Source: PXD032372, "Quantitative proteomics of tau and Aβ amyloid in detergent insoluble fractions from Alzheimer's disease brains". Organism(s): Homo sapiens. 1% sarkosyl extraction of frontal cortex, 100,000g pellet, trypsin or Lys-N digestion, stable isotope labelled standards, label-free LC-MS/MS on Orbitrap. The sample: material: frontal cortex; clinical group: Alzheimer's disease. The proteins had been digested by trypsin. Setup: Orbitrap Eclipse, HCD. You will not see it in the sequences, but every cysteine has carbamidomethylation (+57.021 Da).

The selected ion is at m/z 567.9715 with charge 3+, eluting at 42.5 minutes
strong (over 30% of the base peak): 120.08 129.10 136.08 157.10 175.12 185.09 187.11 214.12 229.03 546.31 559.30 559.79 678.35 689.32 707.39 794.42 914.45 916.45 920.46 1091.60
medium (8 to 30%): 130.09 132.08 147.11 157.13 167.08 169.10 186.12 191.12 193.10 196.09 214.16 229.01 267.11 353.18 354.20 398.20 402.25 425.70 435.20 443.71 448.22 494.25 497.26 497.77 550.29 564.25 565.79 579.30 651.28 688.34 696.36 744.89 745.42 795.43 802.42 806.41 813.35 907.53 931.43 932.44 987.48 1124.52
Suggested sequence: VNPSVNPSISPAHGVAR
Assignment confidence: very strong, 99%
Mods: none
Calculated mass: 1700.8958 Da
Mass error: -1.8 ppm
Matched intensity: 28%
Protein: Nuclear receptor coactivator 1 (NCOA1, Q15788)
Residues: 386-402
Peak annotations: 175.12 = y1, 186.12 = a2, 214.12 = b2, 354.20 = y7²⁺, 398.20 = b4, 402.25 = y4, 497.26 = b5, 497.77 = y10²⁺, 546.31 = y11²⁺, 696.36 = y14²⁺, 707.39 = y7, 744.89 = y15²⁺, 794.42 = y8, 907.53 = y9, 1091.60 = y11